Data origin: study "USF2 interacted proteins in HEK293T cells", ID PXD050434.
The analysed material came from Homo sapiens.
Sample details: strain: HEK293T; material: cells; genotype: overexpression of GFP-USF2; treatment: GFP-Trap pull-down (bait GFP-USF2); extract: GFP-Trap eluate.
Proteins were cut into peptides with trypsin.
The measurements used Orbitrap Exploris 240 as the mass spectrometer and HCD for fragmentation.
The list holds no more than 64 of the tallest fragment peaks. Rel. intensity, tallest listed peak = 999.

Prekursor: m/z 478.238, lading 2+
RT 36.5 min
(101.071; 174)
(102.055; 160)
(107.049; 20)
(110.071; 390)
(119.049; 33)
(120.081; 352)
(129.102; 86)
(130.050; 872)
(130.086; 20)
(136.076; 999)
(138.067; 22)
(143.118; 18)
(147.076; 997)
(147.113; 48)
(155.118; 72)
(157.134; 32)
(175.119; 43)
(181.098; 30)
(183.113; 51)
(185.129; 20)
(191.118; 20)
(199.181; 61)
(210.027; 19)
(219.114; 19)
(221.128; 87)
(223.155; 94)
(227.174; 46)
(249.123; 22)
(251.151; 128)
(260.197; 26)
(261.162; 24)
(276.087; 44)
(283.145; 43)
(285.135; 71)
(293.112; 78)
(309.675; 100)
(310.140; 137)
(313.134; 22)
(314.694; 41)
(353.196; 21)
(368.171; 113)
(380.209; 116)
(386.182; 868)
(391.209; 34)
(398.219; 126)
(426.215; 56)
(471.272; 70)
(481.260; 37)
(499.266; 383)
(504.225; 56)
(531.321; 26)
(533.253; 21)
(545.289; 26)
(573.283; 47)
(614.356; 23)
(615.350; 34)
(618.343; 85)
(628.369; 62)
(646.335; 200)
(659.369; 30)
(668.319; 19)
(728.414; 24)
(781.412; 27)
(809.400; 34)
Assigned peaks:
mz,ion
147.076,y1
310.140,y2
249.123,b2
386.182,b3
499.266,b4
646.335,b5
809.400,b6
130.050,y1-NH3
293.112,y2-NH3
368.171,b3-H2O
481.260,b4-H2O
221.128,a2
471.272,a4
618.343,a5
223.155,internal HI-CO
251.151,internal HI
261.162,internal IF
285.135,internal FH
398.219,internal FHI
545.289,internal FHIF
101.071,imm Q
110.071,imm H
120.081,imm F
136.076,imm Y
Potential peptides:
  TFHIFYQ, probable
Elemental formula: C48H62N10O11
Intensity explained: 79%
Bonds covered: 5 of 6
Protein: Myosin-10 (MYH10, P35580)
Residues: 280-286
Stretches of unproven order: T1-F2